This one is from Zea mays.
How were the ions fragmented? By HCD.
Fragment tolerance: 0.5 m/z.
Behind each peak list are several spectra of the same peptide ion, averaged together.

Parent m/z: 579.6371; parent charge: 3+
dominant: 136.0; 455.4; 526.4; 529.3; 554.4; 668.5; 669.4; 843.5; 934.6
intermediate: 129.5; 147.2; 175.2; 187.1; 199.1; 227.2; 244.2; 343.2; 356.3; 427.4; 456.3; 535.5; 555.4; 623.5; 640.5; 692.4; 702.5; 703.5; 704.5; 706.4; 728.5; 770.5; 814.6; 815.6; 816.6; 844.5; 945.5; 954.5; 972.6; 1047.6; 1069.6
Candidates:
1. RQAVVNPEN(+0.98)TFFSVK (0.99)
Monoisotopic mass: 1735.8893 Da | Bonds covered: 8 of 14
Fragment ions: 147.2 [y1]; 356.3 [b3]; 427.4 [a4]; 455.4 [b4]; 456.3 [b4 13C]; 526.4 [a5 or y9-H2O^2]; 535.5 [y9^2]; 554.4 [b5]; 555.4 [b5 13C]; 640.5 [a6]; 668.5 [b6]; 669.4 [b6 13C]; 728.5 [y6]; 843.5 [y7]; 844.5 [y7 13C]; 954.5 [y8-H2O]; 972.6 [y8]; 1069.6 [y9]